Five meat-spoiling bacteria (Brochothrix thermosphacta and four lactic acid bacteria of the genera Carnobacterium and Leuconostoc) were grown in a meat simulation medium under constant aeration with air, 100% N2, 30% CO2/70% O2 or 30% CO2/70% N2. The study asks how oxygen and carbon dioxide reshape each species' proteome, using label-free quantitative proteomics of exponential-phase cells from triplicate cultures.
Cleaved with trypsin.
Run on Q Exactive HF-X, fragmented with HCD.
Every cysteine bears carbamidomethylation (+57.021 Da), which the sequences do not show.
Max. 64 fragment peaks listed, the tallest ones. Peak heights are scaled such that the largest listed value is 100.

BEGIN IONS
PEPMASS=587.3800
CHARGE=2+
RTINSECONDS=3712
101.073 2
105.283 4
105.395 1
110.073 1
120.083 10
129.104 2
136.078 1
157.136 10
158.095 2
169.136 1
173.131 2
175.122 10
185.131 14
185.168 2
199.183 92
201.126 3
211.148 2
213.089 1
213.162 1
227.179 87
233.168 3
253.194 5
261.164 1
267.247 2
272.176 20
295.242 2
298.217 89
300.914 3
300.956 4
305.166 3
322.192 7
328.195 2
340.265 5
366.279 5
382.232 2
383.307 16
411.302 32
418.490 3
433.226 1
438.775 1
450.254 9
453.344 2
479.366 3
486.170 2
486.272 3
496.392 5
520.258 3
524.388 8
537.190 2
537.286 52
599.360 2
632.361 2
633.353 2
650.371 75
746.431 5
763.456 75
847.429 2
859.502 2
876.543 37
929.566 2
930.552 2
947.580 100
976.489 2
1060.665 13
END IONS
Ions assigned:
| m/z | ion |
|---|---|
| 175.122 | y1 |
| 322.192 | y2 |
| 450.254 | y3 |
| 537.286 | y4 |
| 650.371 | y5 |
| 763.456 | y6 |
| 382.232 | y6++ |
| 876.543 | y7 |
| 438.775 | y7++ |
| 947.580 | y8 |
| 1060.665 | y9 |
| 227.179 | b2 |
| 298.217 | b3 |
| 411.302 | b4 |
| 524.388 | b5 |
| 158.095 | y1-NH3 |
| 305.166 | y2-NH3 |
| 433.226 | y3-NH3 |
| 520.258 | y4-NH3 |
| 632.361 | y5-H2O |
| 746.431 | y6-NH3 |
| 929.566 | y8-H2O |
| 930.552 | y8-NH3 |
| 199.183 | a2 |
| 383.307 | a4 |
| 496.392 | a5 |
| 157.136 | int. LA-CO |
| 173.131 | int. IS-CO |
| 185.131 | int. LA |
| 201.126 | int. IS |
| 340.265 | int. LLI |
| 101.073 | imm Q |
| 120.083 | imm F |
Leading candidate: ILALLISQFR
Estimated confidence: 0.99
Mods: none
Molecular formula: C56H96N14O13
Theoretical neutral mass: 1172.7281 Da
Explained intensity: 90%
Source protein: DNA polymerase III subunit delta (BTBSAS_110020, A0A1D2KIY1)
Residues: 247-256
Protein's organism: Brochothrix thermosphacta
Observed mass: 1172.745 Da